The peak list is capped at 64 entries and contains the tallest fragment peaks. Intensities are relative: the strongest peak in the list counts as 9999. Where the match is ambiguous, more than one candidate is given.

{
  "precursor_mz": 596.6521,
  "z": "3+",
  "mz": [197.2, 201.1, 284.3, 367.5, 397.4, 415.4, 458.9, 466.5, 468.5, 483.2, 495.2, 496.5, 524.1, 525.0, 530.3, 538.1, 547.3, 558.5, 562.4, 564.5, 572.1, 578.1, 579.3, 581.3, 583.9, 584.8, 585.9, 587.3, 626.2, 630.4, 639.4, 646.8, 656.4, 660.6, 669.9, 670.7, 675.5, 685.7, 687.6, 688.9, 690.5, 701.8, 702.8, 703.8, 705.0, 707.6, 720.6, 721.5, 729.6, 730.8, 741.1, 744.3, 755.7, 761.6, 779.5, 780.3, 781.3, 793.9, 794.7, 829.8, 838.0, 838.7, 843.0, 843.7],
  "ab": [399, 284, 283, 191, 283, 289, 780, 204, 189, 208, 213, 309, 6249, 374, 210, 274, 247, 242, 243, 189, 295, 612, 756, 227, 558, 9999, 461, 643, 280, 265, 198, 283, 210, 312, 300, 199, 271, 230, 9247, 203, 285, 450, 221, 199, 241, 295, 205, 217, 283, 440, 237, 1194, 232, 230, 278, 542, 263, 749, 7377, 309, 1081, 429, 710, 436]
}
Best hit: none found

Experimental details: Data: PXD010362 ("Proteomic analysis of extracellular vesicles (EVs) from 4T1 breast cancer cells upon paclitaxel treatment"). Sampled organism(s): Mus musculus. Recorded for this sample: strain: 4T1; material: extracellular vesicles; treatment: vehicle (cremophor); time: 72 h; medium: EV-depleted medium with 5% FBS. Mass spectrometer: LTQ Orbitrap Elite. The fragment scans are low resolution (about ±0.5 m/z).